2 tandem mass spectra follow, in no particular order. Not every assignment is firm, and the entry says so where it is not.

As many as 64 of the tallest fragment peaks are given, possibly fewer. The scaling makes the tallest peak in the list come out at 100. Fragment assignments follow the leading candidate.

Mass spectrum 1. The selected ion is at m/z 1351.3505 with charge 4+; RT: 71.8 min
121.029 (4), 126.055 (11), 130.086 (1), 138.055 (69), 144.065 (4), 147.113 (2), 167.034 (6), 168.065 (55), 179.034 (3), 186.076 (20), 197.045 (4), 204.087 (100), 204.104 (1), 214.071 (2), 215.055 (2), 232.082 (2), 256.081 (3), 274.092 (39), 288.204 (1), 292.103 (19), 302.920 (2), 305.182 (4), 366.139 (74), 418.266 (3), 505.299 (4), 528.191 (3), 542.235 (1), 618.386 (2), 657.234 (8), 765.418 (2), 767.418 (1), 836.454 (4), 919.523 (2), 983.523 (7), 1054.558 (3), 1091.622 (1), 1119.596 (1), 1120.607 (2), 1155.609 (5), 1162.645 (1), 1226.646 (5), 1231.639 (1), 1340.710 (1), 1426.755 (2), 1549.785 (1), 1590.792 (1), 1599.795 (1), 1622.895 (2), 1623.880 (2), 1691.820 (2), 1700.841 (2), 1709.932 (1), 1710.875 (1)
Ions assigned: -
ID: unidentified

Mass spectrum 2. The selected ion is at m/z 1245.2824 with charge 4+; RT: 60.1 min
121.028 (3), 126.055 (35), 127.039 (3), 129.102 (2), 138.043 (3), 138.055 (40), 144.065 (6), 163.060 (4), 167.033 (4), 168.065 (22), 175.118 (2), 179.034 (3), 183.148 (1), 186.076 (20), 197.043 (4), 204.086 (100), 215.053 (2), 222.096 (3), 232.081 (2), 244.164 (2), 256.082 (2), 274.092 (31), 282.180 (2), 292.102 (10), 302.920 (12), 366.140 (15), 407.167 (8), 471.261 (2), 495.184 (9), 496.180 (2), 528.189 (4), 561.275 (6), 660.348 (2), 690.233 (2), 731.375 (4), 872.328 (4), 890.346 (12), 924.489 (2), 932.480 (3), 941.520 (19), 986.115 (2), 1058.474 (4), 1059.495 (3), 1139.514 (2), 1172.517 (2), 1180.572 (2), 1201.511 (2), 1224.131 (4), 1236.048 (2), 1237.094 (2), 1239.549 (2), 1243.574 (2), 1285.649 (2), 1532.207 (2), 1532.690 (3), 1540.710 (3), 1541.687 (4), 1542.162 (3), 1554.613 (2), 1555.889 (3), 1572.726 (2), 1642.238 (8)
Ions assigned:
561.275 → y5
660.348 → y6
731.375 → y7
941.520 → y9
471.261 → y9++
1285.649 → y12
890.346 → b7
129.102 → y1-H2O
924.489 → y9-NH3
872.328 → b7-H2O
138.055 → HexNAc fragment
144.065 → HexNAc fragment
168.065 → HexNAc-2H2O
186.076 → HexNAc-H2O
204.086 → HexNAc
274.092 → NeuAc-H2O
292.102 → NeuAc
366.140 → HexHexNAc
528.189 → Hex2HexNAc
1540.710 → Y0++
1642.238 → Y1++
282.180 → internal PIA
ID: MHYDQSQPPYYNVTAMNVPIAVWNGGK with an N-glycan of about 1898 Da, composition not settled (prob. 0.90)

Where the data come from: Taxonomy: Homo sapiens. Sample conditions: extract: 3-10 kDa ultrafiltration fraction. Proteins were proteolysed with trypsin. Run on Orbitrap Fusion Lumos, fragmented with HCD.